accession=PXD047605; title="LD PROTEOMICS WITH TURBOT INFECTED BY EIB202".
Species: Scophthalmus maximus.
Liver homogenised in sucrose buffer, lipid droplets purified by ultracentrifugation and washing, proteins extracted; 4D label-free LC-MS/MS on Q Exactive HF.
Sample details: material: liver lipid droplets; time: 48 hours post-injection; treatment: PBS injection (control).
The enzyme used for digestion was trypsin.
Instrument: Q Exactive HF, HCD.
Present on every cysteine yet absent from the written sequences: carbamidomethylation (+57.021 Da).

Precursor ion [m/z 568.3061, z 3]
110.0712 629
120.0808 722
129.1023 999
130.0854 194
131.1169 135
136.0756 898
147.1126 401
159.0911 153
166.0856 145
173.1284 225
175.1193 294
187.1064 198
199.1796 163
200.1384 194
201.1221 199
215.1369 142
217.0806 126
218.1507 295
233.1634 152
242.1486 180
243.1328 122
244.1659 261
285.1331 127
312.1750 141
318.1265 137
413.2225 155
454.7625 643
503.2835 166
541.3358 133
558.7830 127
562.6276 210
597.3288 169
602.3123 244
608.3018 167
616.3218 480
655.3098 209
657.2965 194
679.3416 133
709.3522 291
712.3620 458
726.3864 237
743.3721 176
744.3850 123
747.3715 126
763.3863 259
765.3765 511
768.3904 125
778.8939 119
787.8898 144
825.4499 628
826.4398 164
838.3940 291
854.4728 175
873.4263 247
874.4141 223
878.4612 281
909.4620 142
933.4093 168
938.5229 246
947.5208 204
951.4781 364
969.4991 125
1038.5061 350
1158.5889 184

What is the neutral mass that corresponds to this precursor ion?
1701.896 Da, obtained as 3 × (m/z − 1.00728).

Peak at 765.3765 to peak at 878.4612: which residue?
The separation is 113.0847, consistent with leucine or isoleucine (L/I) at residue mass 113.0841.

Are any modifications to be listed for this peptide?
No, none to report.

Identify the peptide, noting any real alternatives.
1. KSETVGYILDHIEAK (0.99)

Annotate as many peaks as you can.
110.0712 immonium H, 129.1023 y1-18, 130.0854 y1-17, 136.0756 immonium Y, 147.1126 y1, 200.1384 y2-18, 201.1221 y2-17, 218.1507 y2, 318.1265 int. SET, 413.2225 y7(2+), 562.6276 precursor-17(3+), 597.3288 y5, 602.3123 b6, 712.3620 y6, 743.3721 b13(2+), 744.3850 y13(2+), 747.3715 b7-18, 765.3765 b7, 778.8939 b14(2+), 825.4499 y7, 878.4612 b8, 938.5229 y8

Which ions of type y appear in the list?
y1, y2, y5, y6, y7, y8 and y13.

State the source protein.
Medium-chain acyl-CoA ligase ACSF2, mitochondrial (SMAX5B_020521, A0A2U9CNF9), residues 1083 to 1097 (other genes whose proteins hold it: 2).

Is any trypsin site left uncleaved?
Count: 1. Location: after K1.

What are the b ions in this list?
b6, b7, b8, b13 and b14.